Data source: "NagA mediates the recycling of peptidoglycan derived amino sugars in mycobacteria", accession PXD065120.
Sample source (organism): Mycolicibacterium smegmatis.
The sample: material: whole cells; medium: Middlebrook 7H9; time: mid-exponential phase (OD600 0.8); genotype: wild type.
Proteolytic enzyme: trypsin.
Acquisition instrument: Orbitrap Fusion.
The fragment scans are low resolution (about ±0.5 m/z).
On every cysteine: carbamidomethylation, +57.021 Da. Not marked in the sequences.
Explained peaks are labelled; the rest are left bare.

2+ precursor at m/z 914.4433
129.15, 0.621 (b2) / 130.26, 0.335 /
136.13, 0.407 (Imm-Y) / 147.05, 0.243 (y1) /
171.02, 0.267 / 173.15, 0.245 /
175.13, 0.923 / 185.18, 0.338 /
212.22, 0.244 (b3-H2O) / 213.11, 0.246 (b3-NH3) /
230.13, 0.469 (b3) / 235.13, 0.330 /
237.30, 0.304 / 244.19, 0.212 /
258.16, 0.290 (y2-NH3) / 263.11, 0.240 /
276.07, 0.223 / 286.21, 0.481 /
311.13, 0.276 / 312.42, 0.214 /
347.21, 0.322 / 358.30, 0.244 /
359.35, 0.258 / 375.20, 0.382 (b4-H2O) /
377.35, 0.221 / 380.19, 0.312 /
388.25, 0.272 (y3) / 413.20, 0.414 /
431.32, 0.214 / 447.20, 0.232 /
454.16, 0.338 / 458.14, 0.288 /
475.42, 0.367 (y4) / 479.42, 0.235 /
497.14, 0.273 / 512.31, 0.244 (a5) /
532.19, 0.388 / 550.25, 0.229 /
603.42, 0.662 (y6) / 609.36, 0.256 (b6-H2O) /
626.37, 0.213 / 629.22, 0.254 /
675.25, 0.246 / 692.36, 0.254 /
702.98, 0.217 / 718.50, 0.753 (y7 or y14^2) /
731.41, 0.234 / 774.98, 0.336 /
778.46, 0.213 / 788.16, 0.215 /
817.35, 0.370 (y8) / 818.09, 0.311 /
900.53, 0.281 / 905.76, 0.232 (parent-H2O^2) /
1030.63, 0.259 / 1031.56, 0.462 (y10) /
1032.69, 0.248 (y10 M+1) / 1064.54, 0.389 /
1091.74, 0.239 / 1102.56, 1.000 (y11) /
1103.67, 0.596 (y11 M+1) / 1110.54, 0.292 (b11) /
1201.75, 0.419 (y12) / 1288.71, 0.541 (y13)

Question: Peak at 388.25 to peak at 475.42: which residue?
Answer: The spacing comes out at 87.17. That corresponds to serine (S), residue mass 87.03.

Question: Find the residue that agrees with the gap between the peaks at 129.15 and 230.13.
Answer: Between the peaks lies a gap of 100.98, matching threonine (T), for which the residue mass is 101.05.

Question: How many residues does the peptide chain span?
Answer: Residues: 18.

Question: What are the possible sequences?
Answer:
  AGTYM(+15.99)SVADVVDAGSLQK: very high, 99%

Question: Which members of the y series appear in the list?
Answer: y1, y3, y4, y6, y8, y10, y11, y12 and y13.

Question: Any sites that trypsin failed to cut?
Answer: None present.

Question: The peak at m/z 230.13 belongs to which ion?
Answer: Ion b3 is the peak at m/z 230.13: the first 3 residues (AGT), charge 1+.

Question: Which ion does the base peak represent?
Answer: mz=1102.56; ion=y11; description=the last 11 residues (ADVVDAGSLQK), charge 1+